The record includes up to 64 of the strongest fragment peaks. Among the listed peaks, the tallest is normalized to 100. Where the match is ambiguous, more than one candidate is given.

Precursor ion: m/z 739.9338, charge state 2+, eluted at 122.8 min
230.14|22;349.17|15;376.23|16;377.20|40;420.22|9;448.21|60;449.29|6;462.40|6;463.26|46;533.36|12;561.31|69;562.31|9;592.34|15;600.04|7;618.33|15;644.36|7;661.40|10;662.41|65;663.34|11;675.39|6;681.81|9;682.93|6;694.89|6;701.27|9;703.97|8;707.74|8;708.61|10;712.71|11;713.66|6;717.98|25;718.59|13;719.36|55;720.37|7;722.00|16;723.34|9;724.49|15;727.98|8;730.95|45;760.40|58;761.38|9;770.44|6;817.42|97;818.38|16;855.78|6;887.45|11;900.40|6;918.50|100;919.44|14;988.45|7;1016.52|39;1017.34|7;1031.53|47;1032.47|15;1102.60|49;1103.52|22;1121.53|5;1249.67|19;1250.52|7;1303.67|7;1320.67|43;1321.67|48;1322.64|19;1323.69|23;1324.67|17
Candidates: {"[TMT6plex]-FALTGPAESK[TMT6plex]": "almost certain"}
Modified residues: a TMT 6/10/11-plex tag on the N-terminus and a TMT 6/10/11-plex tag on K10 | Explained intensity: 68% | Backbone bonds with an ion: 9 of 9 | Protein match: Guanine nucleotide-binding protein G(z) subunit alpha (Gnaz, O70443) | Neutral mass: 1477.853 Da | Residues whose order the peaks leave open: none
Assignments: 349.17 is a1+, 376.23 is y1+, 377.20 is b1+, 420.22 is a2+, 448.21 is b2+, 449.29 is b2+ 13C, 463.26 is y2+, 533.36 is a3+, 561.31 is b3+, 562.31 is b3+ 13C, 592.34 is y3+, 644.36 is b4-H2O+, 662.41 is b4+, 663.34 is y4+, 719.36 is b5+, 720.37 is b5+ 13C, 730.95 is precursor-H2O++, 760.40 is y5+, 761.38 is y5+ 13C, 817.42 is y6+, 818.38 is y6+ 13C, 887.45 is b7+, 900.40 is y7-H2O+, 918.50 is y7+, 919.44 is y7+ 13C, 988.45 is a8+, 1016.52 is b8+, 1017.34 is b8+ 13C, 1031.53 is y8+, 1032.47 is y8+ 13C, 1102.60 is y9+

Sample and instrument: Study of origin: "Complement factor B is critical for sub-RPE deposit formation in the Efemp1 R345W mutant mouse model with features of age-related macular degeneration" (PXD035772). Species of origin: Mus musculus. Digestion of the proteins employed trypsin. Fragmentation was carried out by CID, with Orbitrap Fusion Lumos as the instrument. Fragment masses are of low resolution, good to about 0.5 m/z.